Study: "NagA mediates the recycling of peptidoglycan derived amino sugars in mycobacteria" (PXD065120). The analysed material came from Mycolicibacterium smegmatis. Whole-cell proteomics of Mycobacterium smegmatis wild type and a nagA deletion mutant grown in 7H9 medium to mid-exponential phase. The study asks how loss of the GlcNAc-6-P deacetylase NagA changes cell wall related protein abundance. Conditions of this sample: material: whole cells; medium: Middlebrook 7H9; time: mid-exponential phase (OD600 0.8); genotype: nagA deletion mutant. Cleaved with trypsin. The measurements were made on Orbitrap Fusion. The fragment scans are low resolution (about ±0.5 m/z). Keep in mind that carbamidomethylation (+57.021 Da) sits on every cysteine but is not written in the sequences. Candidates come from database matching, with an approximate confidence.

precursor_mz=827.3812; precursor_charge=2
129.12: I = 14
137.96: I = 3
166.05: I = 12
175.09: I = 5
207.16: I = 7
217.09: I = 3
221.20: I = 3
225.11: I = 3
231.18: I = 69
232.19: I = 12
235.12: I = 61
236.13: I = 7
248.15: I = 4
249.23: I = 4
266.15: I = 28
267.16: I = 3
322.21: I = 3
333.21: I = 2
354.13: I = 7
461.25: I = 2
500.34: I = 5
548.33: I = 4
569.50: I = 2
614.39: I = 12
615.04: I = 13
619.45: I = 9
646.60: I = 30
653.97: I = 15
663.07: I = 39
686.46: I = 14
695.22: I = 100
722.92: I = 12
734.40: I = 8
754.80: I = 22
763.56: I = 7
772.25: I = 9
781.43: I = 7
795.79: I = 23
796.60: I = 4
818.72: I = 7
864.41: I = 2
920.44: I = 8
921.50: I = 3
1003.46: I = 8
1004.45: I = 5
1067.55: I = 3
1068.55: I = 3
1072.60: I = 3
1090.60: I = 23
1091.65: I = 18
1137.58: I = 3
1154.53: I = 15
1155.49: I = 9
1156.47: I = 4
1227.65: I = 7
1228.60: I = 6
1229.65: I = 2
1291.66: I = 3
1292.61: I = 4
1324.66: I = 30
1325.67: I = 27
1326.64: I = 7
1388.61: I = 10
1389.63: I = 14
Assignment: KHPHSM(ox)GEWSQASR
ID confidence: confident, 99%
Elemental formula: C69H104N24O22S; Share of listed intensity explained: 29%; Backbone bonds with an ion: 8 of 13; Organism: Mycolicibacterium smegmatis; Neutral mass: 1652.748 Da; Order not shown by the fragments: K1-H2, M6-W9, A12-S13
Identified fragments:
175.09 y1
333.21 y3
461.25 y4
548.33 y5
1067.55 y9
1154.53 y10
1291.66 y11
646.60 y11^2
1388.61 y12
695.22 y12^2
266.15 b2
500.34 b4
1137.58 y10-17
248.15 b2-18
734.40 y6 or b6
1155.49 y10 isotope